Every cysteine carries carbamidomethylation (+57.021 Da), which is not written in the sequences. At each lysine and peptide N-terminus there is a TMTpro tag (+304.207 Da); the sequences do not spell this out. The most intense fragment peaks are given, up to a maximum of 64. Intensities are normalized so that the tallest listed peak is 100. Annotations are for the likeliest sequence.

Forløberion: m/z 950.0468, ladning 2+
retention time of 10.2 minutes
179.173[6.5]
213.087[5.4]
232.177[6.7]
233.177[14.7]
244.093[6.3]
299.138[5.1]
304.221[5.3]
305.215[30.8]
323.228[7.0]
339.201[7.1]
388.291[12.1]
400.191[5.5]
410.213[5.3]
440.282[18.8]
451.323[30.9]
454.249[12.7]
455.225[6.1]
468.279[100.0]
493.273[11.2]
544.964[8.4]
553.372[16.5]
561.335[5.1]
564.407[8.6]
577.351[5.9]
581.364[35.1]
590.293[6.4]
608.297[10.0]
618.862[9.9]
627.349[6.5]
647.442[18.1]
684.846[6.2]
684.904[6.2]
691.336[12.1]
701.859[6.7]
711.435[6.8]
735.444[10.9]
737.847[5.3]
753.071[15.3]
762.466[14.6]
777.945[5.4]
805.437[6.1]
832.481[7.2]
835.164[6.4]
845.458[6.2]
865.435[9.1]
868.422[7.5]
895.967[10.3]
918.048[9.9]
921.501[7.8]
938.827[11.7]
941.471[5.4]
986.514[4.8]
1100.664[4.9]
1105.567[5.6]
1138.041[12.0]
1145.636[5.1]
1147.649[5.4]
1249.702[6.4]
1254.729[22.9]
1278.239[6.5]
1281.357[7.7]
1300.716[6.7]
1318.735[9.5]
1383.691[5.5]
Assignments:
305.215  intact tag
339.201  internal PLQ
440.282  a1
451.323  y1
468.279  b1
553.372  a2
564.407  y2
581.364  b2
647.442  y3-CH4SO
711.435  y3
735.444  b4
762.466  y4-CH4SO
832.481  b5
918.048  prec-CH4SO++
1100.664  y7-CH4SO
1147.649  y7-NH3
1300.716  y9-H2O
1318.735  y9
Plausible peptides:
- YLPGPLQDM[+15.9949]LK - 99%
Modifications: oxidation on M9 | Molecular formula: C75[13C]14H145N15[15N]4O23S | Theoretical neutral mass: 1898.0833 Da | Precursor mass error: -2.2 ppm | Intensity explained: 48% | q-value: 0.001 | From protein: Complexin-1 (CPLX1, O14810) | Taxon: Homo sapiens | Neutral mass: 1898.079 Da

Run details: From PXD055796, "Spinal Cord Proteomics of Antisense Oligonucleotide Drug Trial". The sample is from Homo sapiens. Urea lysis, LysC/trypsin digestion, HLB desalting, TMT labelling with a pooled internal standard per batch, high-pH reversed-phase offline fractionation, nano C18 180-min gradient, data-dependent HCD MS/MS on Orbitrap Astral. The sample: run type: fraction series; material: spinal cord tissue; extract: high-pH reversed-phase peptide fraction; fraction: 24. The digest was prepared with trypsin. Peptides were fragmented with HCD and the spectra were recorded on Orbitrap Astral.